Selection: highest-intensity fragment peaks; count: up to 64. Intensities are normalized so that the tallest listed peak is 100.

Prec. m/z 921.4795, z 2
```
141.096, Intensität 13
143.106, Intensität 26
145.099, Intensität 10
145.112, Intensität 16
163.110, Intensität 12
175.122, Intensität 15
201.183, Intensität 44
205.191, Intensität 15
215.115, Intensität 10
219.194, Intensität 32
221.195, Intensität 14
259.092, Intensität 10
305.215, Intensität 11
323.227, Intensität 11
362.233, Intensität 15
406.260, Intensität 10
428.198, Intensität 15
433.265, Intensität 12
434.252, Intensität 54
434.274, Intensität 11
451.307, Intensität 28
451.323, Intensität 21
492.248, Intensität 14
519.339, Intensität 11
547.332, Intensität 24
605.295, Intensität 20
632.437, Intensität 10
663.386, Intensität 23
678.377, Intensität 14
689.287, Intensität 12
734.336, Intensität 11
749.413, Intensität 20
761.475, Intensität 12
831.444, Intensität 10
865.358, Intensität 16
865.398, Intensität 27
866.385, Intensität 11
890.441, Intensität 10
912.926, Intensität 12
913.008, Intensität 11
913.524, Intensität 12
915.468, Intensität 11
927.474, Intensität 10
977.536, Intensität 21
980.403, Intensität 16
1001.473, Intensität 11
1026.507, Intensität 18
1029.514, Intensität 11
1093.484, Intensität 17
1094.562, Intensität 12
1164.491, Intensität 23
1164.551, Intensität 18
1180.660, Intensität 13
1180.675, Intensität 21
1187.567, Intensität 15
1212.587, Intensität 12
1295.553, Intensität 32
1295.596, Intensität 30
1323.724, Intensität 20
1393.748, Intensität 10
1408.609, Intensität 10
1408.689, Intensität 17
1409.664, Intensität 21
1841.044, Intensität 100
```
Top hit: (itraq8)-EIMALDMENTAGSR
Conf.: 0.99
Elemental formula: C68[13C]7H128N21[15N]O27S2
Calculated monoisotopic mass: 1840.8966 Da
Matched intensity: 24%
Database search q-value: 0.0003
Stretches of unproven order: N9-S13
Fragment assignments: y1 = 175.12 | y6 = 605.30 | y7 = 734.34 | y9 = 980.40 | y10 = 1093.48 | y12 = 1295.55 | b1 = 434.25 | b2 = 547.33 | b3 = 678.38 | b4 = 749.41 | b6 = 977.54 | a1 = 406.26 | a2 = 519.34 | precursor-NH3(2+) = 912.93

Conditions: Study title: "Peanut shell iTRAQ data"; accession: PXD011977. Taxon: Arachis hypogaea. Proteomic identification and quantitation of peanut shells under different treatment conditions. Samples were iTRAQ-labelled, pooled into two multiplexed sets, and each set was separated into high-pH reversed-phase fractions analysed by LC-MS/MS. Proteolysis: trypsin. What were the spectra measured on? TripleTOF 5600.